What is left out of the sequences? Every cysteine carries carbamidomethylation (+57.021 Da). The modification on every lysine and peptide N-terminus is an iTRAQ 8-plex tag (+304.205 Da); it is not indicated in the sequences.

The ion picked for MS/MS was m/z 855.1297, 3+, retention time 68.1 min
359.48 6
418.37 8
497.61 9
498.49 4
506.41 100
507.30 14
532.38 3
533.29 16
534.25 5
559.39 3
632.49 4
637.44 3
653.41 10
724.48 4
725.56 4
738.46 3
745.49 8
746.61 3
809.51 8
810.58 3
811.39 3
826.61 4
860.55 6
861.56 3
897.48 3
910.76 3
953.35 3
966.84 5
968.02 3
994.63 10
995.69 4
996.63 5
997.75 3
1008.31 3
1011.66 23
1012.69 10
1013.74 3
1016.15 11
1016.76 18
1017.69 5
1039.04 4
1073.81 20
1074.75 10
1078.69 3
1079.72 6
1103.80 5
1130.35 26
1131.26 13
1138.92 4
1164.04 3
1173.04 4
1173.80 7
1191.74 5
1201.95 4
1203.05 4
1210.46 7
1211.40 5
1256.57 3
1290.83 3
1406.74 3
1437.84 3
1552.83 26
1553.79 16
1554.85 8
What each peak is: 559.39 y5; 1011.66 y9; 506.41 y9^2; 637.44 y11^2; 1016.15 y17^2; 1073.81 y18^2; 418.37 b1; 533.29 b2; 632.49 b3; 745.49 b4; 860.55 b5; 1078.69 b6; 1191.74 b7; 1290.83 b8; 1437.84 b9; 1552.83 b10; 497.61 y9-H2O^2; 1130.35 b17-NH3^2; 534.25 b2 M+1; 746.61 b4 M+1; 861.56 b5 M+1; 1012.69 y9 M+1; 1553.79 b10 M+1
Best candidate: IDVIDW(+31.99)LVFDPAQRAEALR - 90%
Modified residues: dioxidation on W6; Calculated monoisotopic mass: 2562.3749 Da; Error: -3.0 ppm; Matched intensity: 58%; Bonds covered: 11 of 18; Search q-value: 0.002; Protein match: Nuclear pore complex protein Nup107 (Nup107, P52590); Position in protein: 673-691

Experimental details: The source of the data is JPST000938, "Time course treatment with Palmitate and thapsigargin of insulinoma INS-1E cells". The sample analysed here came from Rattus rattus. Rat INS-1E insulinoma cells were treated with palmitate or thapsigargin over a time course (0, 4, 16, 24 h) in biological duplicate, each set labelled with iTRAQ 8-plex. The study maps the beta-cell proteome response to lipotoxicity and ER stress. Experimental condition: material: INS-1E insulinoma cells; strain: INS-1E. Digested with trypsin. Spectra were acquired by CID fragmentation; the instrument was LTQ Orbitrap Velos. Fragment masses are of low resolution, good to about 0.5 m/z.